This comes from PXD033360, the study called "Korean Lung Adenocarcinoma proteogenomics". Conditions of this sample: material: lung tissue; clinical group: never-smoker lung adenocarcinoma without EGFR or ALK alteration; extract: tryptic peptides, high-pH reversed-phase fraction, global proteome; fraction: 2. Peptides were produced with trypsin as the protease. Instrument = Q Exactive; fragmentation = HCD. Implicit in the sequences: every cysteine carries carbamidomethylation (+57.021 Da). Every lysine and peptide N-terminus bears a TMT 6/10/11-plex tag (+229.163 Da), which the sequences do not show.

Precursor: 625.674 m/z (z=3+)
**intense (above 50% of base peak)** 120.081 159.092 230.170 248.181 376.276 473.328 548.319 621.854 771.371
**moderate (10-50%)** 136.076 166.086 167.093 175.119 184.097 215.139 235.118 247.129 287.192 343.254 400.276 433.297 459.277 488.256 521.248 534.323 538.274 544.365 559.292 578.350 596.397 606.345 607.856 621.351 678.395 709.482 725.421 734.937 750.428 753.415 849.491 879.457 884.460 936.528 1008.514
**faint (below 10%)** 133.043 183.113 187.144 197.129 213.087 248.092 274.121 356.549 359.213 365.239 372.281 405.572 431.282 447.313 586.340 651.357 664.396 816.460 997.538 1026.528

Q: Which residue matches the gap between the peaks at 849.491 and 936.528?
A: Observed difference: 87.037. Matching residue: serine (S). Residue mass: 87.032.

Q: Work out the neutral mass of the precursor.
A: Result 1874.000 Da; calc: (m/z − 1.00728) × 3.

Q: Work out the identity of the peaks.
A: 175.119: y1 +R, 538.274: y4 +PHE, 651.357: y5 +I, 750.428: y6 +V, 849.491: y7 +V, 936.528: y8 +S, 459.277: b3 +AGT, 606.345: b4 +F, 753.415: b5 +F, 1026.528: b7 +WS, 521.248: y4-NH3, 1008.514: b7-H2O, 431.282: a3, 578.350: a4, 725.421: a5, 120.081: imm(F), 159.092: imm(W), 230.170: intact tag

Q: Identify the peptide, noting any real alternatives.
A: AGTFFWSVVIPHER
How sure: almost certain

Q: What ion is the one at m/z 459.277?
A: The peak at m/z 459.277 is assigned to b3, which represents the first 3 residues (AGT), charge 1+.

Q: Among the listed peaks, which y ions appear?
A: y1, y4, y5, y6, y7 and y8.